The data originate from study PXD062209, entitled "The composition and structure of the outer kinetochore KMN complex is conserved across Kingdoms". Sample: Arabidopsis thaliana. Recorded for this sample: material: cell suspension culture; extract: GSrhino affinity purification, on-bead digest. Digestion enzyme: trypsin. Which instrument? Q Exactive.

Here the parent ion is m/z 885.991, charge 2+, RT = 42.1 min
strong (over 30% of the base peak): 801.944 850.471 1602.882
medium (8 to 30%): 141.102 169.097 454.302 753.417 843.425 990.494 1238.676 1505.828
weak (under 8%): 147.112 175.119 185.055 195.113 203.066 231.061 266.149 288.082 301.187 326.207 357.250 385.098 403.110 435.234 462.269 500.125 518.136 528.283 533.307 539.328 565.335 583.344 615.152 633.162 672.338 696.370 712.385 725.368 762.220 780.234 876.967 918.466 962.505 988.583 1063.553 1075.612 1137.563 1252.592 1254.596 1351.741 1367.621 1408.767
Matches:
- APPPGLYSGTSTLALVAR: 99%
Formula: C80H131N21O24
Theoretical neutral mass: 1769.9676 Da
Share of listed intensity explained: 74%
Bond coverage: 8 of 17
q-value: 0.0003
Identified fragments: 175.119 = y1; 988.583 = y10; 1075.612 = y11; 1238.676 = y12; 1408.767 = y14; 1505.828 = y15; 753.417 = y15++; 1602.882 = y16; 801.944 = y16++; 850.471 = y17++; 169.097 = b2; 266.149 = b3; 533.307 = b6; 696.370 = b7; 141.102 = a2; 195.113 = int. PP; 462.269 = int. PPPGL; 528.283 = int. PPGLY